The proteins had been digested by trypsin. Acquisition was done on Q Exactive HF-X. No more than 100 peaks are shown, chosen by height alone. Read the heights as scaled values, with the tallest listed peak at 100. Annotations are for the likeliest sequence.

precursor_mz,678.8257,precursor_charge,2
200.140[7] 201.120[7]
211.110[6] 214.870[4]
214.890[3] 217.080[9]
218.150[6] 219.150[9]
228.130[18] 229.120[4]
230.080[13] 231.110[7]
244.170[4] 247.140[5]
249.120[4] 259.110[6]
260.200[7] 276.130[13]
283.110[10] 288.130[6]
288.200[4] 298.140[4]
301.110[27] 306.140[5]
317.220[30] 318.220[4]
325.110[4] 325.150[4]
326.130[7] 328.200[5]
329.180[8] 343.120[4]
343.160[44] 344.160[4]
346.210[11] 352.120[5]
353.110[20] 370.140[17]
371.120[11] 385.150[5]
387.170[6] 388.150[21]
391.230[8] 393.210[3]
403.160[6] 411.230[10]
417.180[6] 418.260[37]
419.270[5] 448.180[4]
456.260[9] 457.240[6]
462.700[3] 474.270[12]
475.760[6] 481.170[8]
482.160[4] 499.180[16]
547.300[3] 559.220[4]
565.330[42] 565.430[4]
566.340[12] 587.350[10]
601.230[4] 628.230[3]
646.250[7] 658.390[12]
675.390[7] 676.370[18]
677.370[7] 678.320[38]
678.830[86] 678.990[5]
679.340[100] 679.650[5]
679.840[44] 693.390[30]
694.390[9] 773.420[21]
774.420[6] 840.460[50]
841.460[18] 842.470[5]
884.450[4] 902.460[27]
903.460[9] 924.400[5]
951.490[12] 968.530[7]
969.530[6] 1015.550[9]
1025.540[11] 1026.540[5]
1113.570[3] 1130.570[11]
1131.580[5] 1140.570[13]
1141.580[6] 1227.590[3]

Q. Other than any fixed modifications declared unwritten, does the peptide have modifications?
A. No.

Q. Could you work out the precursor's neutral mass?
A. The calculation (m/z − 1.00728) × 2 returns 1355.637 Da.

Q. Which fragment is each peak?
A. 217.080: b2, 260.200: y2, 317.220: y3, 318.220: y3 isotope, 371.120: b4-H2O, 418.260: y4, 448.180: internal DGQF, 475.760: y8-H2O^2+, 499.180: b5-H2O, 565.330: y5, 646.250: b6-H2O, 675.390: y6-H2O, 676.370: y6-NH3, 677.370: y6-NH3 isotope, 693.390: y6, 694.390: y6 isotope, 840.460: y7, 841.460: y7 isotope, 842.470: y7 2nd isotope, 951.490: y8-NH3, 968.530: y8, 969.530: y8 isotope, 1025.540: y9, 1026.540: y9 isotope, 1140.570: y10, 1141.580: y10 isotope, 1227.590: y11

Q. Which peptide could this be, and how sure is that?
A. ESDGQFQFTGIK (99%)

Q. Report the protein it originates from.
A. ATP synthase F(0) complex subunit k, mitochondrial (Atp5mk, Q9JJW3), residues 5 to 16 (not unique: other genes encoding it, 2).

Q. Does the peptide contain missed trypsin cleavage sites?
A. There are none.